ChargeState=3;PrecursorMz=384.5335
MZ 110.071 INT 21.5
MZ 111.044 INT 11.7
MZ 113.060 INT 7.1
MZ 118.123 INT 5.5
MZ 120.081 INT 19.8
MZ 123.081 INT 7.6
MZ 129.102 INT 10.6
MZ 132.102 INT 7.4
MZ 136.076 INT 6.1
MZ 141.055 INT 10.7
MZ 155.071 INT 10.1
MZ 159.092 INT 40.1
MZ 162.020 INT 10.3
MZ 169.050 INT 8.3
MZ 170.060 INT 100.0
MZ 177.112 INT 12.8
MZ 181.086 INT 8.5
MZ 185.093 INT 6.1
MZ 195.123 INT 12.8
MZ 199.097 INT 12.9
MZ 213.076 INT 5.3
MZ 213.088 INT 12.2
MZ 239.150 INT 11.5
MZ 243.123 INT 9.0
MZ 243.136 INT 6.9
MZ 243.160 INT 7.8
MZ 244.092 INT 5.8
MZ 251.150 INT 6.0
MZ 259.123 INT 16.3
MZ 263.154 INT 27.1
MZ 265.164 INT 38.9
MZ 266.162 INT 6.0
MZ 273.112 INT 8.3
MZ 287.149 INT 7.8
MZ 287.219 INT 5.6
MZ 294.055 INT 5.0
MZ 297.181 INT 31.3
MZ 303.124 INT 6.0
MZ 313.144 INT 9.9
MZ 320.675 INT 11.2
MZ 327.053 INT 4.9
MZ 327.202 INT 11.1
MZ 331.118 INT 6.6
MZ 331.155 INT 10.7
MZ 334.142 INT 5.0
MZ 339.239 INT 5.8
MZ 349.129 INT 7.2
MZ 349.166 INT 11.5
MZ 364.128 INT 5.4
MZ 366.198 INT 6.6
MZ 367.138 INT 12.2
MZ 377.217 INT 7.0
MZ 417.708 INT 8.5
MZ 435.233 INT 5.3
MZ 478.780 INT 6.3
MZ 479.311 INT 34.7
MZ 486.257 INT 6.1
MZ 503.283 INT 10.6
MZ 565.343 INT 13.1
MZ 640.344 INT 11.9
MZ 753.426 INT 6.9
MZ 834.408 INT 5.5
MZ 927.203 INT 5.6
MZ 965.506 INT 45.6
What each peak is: y1 (132.10), y4 (503.28), y5 (640.34), y5++ (320.68), y6 (753.43), y6++ (377.22), y8 (965.51), y2-H2O (243.14), y4-NH3 (486.26), imm. H (110.07), imm. W (159.09)
What it could be: {"WPDLHKNEL": "99%"}
Modified residues: none
Monoisotopic mass: 1150.5771 Da
Precursor error: +1.4 ppm
Matched intensity: 21%
Bonds covered: 5 of 8
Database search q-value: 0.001
Organism: Homo sapiens
Order not shown by the fragments: P2-D3, K6-E8

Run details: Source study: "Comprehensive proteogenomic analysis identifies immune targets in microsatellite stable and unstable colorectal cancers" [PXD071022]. Derived from Homo sapiens. Conditions of this sample: material: primary tumor tissue (colon); clinical group: gastrointestinal stromal tumor; extract: HLA class I peptides (W6/32 immunoprecipitation). A protease was not used on the sample before the peptides were measured. The data come from Orbitrap Ascend.